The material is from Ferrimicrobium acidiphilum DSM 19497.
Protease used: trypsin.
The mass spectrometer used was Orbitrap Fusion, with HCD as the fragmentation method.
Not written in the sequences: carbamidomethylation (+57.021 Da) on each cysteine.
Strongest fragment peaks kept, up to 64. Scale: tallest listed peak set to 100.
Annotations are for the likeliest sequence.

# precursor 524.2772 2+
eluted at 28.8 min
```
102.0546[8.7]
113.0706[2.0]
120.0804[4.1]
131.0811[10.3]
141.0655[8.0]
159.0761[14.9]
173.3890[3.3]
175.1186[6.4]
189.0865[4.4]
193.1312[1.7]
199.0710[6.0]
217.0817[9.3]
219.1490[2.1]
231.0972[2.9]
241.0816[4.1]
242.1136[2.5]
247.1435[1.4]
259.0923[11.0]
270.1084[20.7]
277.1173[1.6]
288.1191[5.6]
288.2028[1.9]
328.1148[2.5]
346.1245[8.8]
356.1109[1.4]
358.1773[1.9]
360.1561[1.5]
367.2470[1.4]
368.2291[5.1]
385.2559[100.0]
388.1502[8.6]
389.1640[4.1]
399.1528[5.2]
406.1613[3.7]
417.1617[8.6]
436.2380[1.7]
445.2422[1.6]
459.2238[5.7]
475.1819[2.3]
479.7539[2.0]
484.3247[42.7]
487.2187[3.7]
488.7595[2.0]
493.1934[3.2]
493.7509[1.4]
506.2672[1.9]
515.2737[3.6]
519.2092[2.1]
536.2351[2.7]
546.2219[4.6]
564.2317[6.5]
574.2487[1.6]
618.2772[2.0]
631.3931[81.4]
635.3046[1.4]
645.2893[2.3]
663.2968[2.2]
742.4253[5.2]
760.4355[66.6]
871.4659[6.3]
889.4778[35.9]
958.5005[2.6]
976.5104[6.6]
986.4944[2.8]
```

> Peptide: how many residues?
Residue count: 9.

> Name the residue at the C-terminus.
R (arginine).

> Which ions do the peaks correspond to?
102.0546	E immonium
120.0804	F immonium
131.0811	a2
141.0655	b2-H2O
159.0761	b2
175.1186	y1
189.0865	int SE-CO
199.0710	int SE-H2O
217.0817	int SE
219.1490	int FV-CO
231.0972	int EE-CO
241.0816	int EE-H2O
247.1435	int FV
259.0923	int EE
270.1084	b3-H2O
277.1173	int EF
288.1191	b3
288.2028	y2
328.1148	int SEE-H2O
346.1245	int SEE
367.2470	y3-H2O
368.2291	y3-NH3
385.2559	y3
388.1502	int EEF-H2O
389.1640	a4
399.1528	b4-H2O
406.1613	int EEF
417.1617	b4
436.2380	y7-H2O(2+)
445.2422	y7(2+)
479.7539	y8-H2O(2+)
484.3247	y4
488.7595	y8(2+)
493.1934	int SEEF
515.2737	prec-H2O(2+)
536.2351	a5
546.2219	b5-H2O
564.2317	b5
631.3931	y5
635.3046	a6
645.2893	b6-H2O
663.2968	b6
742.4253	y6-H2O
760.4355	y6
871.4659	y7-H2O
889.4778	y7
958.5005	y8-H2O
976.5104	y8

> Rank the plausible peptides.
{"ASEEFVPIR": "99%"}

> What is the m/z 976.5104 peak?
It is y8 at m/z 976.5104: the last 8 residues (SEEFVPIR), charge 1+.

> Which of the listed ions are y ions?
y1, y2, y3, y4, y5, y6, y7 and y8.